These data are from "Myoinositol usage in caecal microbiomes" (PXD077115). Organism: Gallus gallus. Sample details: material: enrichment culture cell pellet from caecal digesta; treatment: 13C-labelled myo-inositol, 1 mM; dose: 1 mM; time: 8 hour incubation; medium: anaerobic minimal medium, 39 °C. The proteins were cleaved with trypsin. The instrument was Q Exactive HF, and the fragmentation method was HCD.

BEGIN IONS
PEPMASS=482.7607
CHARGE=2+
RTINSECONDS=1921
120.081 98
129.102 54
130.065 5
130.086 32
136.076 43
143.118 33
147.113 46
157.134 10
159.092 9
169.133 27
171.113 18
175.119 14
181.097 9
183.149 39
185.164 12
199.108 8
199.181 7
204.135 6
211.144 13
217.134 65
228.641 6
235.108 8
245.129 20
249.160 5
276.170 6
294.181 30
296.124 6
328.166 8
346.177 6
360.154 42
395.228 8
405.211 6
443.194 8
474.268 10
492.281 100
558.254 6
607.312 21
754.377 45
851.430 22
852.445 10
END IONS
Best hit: LPFDPTFK
Probability correct: 99%
Other candidates: none in contention
Mods: none
Formula: C48H69N9O12
Monoisotopic mass: 963.5066 Da
Precursor error: +0.3 ppm
Bond coverage: 7 of 7
Order not fixed by the main ion series: none
Peak annotations: y1+ (147.113); y2+ (294.181); y3+ (395.228); y4+ (492.281); y5+ (607.312); y6+ (754.377); y7+ (851.430); b2+ (211.144); y1-H2O+ (129.102); y1-NH3+ (130.086); y2-H2O+ (276.170); y4-H2O+ (474.268); a2+ (183.149); int(PT-CO) (171.113); int(PT-H2O) (181.097); int(PT) (199.108); int(PF-CO) (217.134); int(PF) (245.129); int(PTF-H2O) (328.166); int(PTF) (346.177); int(PFD) (360.154); int(PFDPT) (558.254); immonium F (120.081)